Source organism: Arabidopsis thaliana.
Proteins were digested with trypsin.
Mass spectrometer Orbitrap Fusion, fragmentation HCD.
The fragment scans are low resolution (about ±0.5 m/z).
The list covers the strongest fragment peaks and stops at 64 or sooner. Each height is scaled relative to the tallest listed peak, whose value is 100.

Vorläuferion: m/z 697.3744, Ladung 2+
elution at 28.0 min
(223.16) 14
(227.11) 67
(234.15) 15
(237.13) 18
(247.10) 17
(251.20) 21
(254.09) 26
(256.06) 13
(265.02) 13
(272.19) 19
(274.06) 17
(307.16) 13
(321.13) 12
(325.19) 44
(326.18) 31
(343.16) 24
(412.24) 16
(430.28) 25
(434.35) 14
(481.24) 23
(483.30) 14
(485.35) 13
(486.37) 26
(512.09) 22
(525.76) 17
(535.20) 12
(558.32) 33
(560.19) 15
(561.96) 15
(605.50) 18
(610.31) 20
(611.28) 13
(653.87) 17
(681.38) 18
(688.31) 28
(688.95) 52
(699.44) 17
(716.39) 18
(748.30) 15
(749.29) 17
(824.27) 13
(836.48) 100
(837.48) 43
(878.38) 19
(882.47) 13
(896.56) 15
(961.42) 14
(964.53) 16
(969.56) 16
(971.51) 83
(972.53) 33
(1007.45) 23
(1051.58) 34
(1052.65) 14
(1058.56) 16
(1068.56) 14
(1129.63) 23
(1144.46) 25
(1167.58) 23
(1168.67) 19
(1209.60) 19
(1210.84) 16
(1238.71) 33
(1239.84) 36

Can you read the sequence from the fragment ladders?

At charge 2+, a precursor m/z of 697.3744 gives a neutral mass of 1392.734 Da.

y series | from C-terminus | start H2O + H+ (19.018):
y2 227.11: +208.09 = a gap consistent with A + H
y ion 836.48: +609.37 = a gap (residues unknown)
y ion 964.53: +128.05 = K/Q
y ion 1051.58: +87.05 = S
y ion 1209.60: +158.02 = a gap consistent with A + S, or G + T
The last y ion falls 184.14 short of MH+, which corresponds to a gap consistent with A + L/I, or P + S

The b series goes from the N-terminus, and its starting value is a proton (1.007):
b ion 272.19: +271.18 = a gap consistent with D + R
b ion 343.16: +70.97 = A
b ion 430.28: +87.12 = S
b ion 558.32: +128.04 = K/Q
b ion 882.47: +324.15 = a gap (residues unknown)
b ion 969.56: +87.09 = S
b ion 1068.56: +99.00 = V
b ion 1167.58: +99.02 = V
b ion 1238.71: +71.13 = A
Going from the last b ion to the whole peptide (MH+ minus water): 137.02 = H

Across the two ladders, b 272.19 to the complement of y 1209.60: 87.04 = S

These singly charged ions give only part of the sequence: <184.14>SAS(K/Q)<324.15>SVVAH.

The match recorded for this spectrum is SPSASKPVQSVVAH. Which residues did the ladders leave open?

184.14 Da is SP, whose residues add up to 184.085.
324.15 Da is PVQ, whose residues add up to 324.180.
The whole peptide comes to 1392.736 Da, against 1392.734 measured.

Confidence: very strong
Ions assigned: {"227.11": "y2", "836.48": "y8", "964.53": "y9", "1051.58": "y10", "561.96": "y11²⁺", "1209.60": "y12", "605.50": "y12²⁺", "653.87": "y13²⁺", "272.19": "b3", "343.16": "b4", "430.28": "b5", "558.32": "b6", "882.47": "b9", "969.56": "b10", "1068.56": "b11", "1167.58": "b12", "1238.71": "b13", "254.09": "b3-H2O", "325.19": "b4-H2O", "412.24": "b5-H2O", "688.31": "precursor-H2O²⁺", "837.48": "y8 M+1", "1052.65": "y10 M+1", "1168.67": "b12 M+1"}